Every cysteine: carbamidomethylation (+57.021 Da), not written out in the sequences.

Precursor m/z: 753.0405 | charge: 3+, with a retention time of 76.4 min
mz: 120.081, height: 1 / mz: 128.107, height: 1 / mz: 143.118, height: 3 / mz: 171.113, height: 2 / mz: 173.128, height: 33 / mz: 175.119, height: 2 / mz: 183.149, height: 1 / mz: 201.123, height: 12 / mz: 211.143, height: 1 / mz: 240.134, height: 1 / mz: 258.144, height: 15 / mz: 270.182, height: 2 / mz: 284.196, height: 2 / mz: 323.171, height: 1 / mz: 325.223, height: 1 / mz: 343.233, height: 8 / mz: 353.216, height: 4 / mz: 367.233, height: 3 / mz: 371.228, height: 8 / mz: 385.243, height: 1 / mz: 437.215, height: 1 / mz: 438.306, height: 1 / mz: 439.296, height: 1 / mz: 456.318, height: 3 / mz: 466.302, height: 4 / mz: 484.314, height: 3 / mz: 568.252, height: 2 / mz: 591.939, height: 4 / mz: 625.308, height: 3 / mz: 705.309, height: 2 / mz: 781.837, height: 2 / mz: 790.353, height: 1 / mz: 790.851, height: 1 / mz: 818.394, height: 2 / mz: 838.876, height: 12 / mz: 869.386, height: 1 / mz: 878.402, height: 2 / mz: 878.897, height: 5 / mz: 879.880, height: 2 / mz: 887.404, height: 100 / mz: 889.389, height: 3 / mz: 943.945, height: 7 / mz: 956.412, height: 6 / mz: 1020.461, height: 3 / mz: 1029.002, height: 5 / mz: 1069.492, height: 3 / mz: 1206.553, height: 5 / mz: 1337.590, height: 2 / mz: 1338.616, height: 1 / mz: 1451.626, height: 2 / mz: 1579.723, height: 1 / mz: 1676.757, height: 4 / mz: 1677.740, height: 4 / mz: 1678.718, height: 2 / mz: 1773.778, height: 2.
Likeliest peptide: TVGLLPPQNMHISDEWYTR
Est. probability: 99%
Mods: none | Calculated mass: 2256.0997 Da | Mass error: -0.0 ppm | Cleavages seen: 14 of 18 | From protein: Collagen type XII alpha 1 chain (Col12a1, A0A0G2KAJ7) | Residues: 2114-2132 | Organism: Rattus norvegicus | Precursor neutral mass: 2256.100 Da | Residues whose order the peaks leave open: T1-V2, D14-E15, W16-T18
Interpreted peaks:
mz: 120.081, height: 1, ann: ? / mz: 128.107, height: 1, ann: ? / mz: 143.118, height: 3, ann: int. GL-CO / mz: 171.113, height: 2, ann: int. GL / mz: 173.128, height: 33, ann: a2 / mz: 175.119, height: 2, ann: y1 / mz: 183.149, height: 1, ann: int. LP-CO / mz: 201.123, height: 12, ann: b2 / mz: 211.143, height: 1, ann: int. LP / mz: 240.134, height: 1, ann: b3-H2O / mz: 258.144, height: 15, ann: b3 / mz: 270.182, height: 2, ann: int. VGL / mz: 284.196, height: 2, ann: int. GLL / mz: 323.171, height: 1, ann: int. PPQ / mz: 325.223, height: 1, ann: ? / mz: 343.233, height: 8, ann: a4 / mz: 353.216, height: 4, ann: b4-H2O / mz: 367.233, height: 3, ann: ? / mz: 371.228, height: 8, ann: b4 / mz: 385.243, height: 1, ann: ? / mz: 437.215, height: 1, ann: int. PPQN / mz: 438.306, height: 1, ann: ? / mz: 439.296, height: 1, ann: ? / mz: 456.318, height: 3, ann: a5 / mz: 466.302, height: 4, ann: b5-H2O / mz: 484.314, height: 3, ann: b5 / mz: 568.252, height: 2, ann: int. PPQNM / mz: 591.939, height: 4, ann: ? / mz: 625.308, height: 3, ann: y4 / mz: 705.309, height: 2, ann: int. PPQNMH / mz: 781.837, height: 2, ann: y12-NH3++ / mz: 790.353, height: 1, ann: y12++ / mz: 790.851, height: 1, ann: y12++ isotope / mz: 818.394, height: 2, ann: ? / mz: 838.876, height: 12, ann: y13++ / mz: 869.386, height: 1, ann: y6 / mz: 878.402, height: 2, ann: y14-H2O++ / mz: 878.897, height: 5, ann: y14-NH3++ / mz: 879.880, height: 2, ann: ? / mz: 887.404, height: 100, ann: y14++ / mz: 889.389, height: 3, ann: ? / mz: 943.945, height: 7, ann: y15++ / mz: 956.412, height: 6, ann: y7 / mz: 1020.461, height: 3, ann: ? / mz: 1029.002, height: 5, ann: y17++ / mz: 1069.492, height: 3, ann: y8 / mz: 1206.553, height: 5, ann: y9 / mz: 1337.590, height: 2, ann: y10 / mz: 1338.616, height: 1, ann: ? / mz: 1451.626, height: 2, ann: y11 / mz: 1579.723, height: 1, ann: ? / mz: 1676.757, height: 4, ann: y13 / mz: 1677.740, height: 4, ann: ? / mz: 1678.718, height: 2, ann: ? / mz: 1773.778, height: 2, ann: ?.

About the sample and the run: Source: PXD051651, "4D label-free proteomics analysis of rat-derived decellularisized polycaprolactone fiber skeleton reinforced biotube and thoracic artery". Biological source: Rattus norvegicus. Sample details: material: decellularized polycaprolactone fiber reinforced biotube. The digest was prepared with trypsin. The instrument in this experiment was Orbitrap Fusion; ions were fragmented by HCD.